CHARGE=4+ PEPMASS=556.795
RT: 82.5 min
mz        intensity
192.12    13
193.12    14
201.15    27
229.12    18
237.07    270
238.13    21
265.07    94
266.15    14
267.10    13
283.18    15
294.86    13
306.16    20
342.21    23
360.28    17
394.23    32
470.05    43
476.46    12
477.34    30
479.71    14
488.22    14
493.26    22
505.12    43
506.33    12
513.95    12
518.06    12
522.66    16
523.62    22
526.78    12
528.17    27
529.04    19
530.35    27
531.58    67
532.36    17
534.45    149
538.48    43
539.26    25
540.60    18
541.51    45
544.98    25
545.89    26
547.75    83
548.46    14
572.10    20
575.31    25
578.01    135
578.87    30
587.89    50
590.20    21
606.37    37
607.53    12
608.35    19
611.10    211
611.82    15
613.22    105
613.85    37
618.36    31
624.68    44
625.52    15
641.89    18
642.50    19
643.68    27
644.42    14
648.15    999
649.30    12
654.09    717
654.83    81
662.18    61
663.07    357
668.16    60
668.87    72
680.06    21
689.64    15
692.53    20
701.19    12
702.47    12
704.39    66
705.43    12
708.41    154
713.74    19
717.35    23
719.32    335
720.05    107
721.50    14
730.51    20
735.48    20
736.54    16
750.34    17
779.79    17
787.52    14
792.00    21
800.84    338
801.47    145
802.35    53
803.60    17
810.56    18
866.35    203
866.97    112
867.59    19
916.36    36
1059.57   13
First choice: TYEVMYIVR(+10)PNIEEDAK(+8)K(+8) [high]
Mods: a heavy SILAC label on R9, a heavy SILAC label on K17 and a heavy SILAC label on K18
Chemical formula: C80[13C]18H156N16[15N]8O31S
Cleavages seen: 12 of 17
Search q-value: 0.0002
Taxon: Staphylococcus aureus
Observed mass: 2223.151 Da
Order not shown by the fragments: P10-I12, D15-K18
Peak labels:
a2: 237.07
b2: 265.07
b3: 394.23
y4: 477.34
b4: 493.26
y9 2+: 530.35
y13 3+: 534.45
y14 3+: 578.01
y5: 606.37
y5 13C: 607.53
y15 3+: 611.10
y10 2+: 613.22
y16-H2O 3+: 648.15
y16 3+ or y11-H2O 2+: 654.09
y11 2+: 663.07
y17 3+: 708.41
y6-H2O: 717.35
y12 2+: 719.32
y6: 735.48
y13 2+: 800.84
y14 2+: 866.35

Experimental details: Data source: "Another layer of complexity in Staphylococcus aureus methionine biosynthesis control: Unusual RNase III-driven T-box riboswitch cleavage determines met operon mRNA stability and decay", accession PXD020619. The sample is from Staphylococcus aureus subsp. aureus str. Newman. The digest was prepared with trypsin. The data were collected using CID fragmentation. Fragments were measured at unit resolution, so match them within 0.5 m/z.